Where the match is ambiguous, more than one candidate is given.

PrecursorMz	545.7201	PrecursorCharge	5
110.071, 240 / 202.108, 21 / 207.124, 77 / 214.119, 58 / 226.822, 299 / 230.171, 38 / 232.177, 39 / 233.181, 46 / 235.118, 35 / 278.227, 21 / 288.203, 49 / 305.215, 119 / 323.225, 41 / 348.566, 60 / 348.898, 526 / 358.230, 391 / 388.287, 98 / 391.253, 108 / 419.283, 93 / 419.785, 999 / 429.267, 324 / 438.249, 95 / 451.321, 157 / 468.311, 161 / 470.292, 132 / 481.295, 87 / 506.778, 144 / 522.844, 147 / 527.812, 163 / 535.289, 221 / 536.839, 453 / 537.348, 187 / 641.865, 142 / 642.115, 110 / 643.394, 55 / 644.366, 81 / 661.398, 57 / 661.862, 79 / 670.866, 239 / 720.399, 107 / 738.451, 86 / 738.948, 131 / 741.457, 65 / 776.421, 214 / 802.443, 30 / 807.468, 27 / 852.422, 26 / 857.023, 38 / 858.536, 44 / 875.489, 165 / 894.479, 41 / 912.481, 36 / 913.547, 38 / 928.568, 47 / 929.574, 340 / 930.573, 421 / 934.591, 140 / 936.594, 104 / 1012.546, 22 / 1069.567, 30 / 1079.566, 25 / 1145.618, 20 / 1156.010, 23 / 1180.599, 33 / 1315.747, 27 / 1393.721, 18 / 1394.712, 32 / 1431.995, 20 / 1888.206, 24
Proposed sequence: [TMTpro]-TK[TMTpro]PHVNVGTIGHVDH[Oxidation]GK[TMTpro]
Chance of being right: 75%
Assignments: 451.321: y1, 661.398: y3, 776.421: y4, 875.489: y5, 438.249: y5++, 1012.546: y6, 506.778: y6++, 1069.567: y7, 535.289: y7++, 670.866: y10++, 720.399: y11++, 419.785: b2++, 468.311: b3++, 536.839: b4++, 358.230: b4+++, 391.253: b5+++, 643.394: b6++, 429.267: b6+++, 481.295: b8+++, 857.023: b11++, 644.366: y3-NH3, 661.862: y10-H2O++, 207.124: internal PH-CO, 214.119: internal VN, 235.118: internal PH, 110.071: imm H, 305.215: tag ion

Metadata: Enzyme used for proteolysis: trypsin. The instrument used was Orbitrap Fusion Lumos.